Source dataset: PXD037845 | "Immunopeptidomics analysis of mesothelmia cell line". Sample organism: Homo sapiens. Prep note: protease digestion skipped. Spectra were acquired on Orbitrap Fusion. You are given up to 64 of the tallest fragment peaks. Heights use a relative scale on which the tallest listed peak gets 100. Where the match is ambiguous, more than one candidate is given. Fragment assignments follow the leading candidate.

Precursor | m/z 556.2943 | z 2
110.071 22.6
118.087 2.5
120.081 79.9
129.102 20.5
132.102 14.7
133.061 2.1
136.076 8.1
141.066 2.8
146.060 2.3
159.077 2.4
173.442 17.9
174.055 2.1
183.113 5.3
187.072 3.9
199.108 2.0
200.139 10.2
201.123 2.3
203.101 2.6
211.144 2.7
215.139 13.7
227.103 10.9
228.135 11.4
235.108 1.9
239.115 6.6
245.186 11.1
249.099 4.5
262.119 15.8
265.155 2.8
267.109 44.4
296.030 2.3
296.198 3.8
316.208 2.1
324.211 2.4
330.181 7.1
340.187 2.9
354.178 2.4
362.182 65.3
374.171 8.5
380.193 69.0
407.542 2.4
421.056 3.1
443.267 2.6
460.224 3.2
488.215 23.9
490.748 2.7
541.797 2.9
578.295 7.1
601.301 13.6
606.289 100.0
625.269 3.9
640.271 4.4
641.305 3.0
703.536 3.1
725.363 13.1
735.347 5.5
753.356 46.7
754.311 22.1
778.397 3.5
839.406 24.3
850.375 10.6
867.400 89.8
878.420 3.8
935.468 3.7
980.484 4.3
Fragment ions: y(1) +I 132.102, y(2) +L 245.186, b(2) +HE 267.109, b(3) +L 380.193, b(5) +PE 606.289, b(6) +F 753.356, b(7) +N 867.400, b(8) +L 980.484, b(8)^2 490.748, b(2)-H2O 249.099, b(3)-H2O 362.182, b(6)-H2O 735.347, b(7)-NH3 850.375, a(2) 239.115, a(5) 578.295, a(6) 725.363, a(7) 839.406, internal-PE-CO 199.108, internal-NL-CO 200.139, internal-LP 211.144, internal-PE 227.103, internal-NL 228.135, internal-FN 262.119, internal-ELP 340.187, internal-PEF 374.171, internal-PEFN 488.215, internal-PEFNL 601.301, imm H 110.071, imm F 120.081
Ranking:
1) HELPEFNLI, firm
Modifications: none; Chemical formula: C52H78N12O15; Backbone bonds with an ion: 6 of 8; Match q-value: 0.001; Source protein: Periodic tryptophan protein 2 homolog (PWP2, Q15269); Position in protein: 315-323; Protein's organism: Homo sapiens; Neutral mass: 1110.574 Da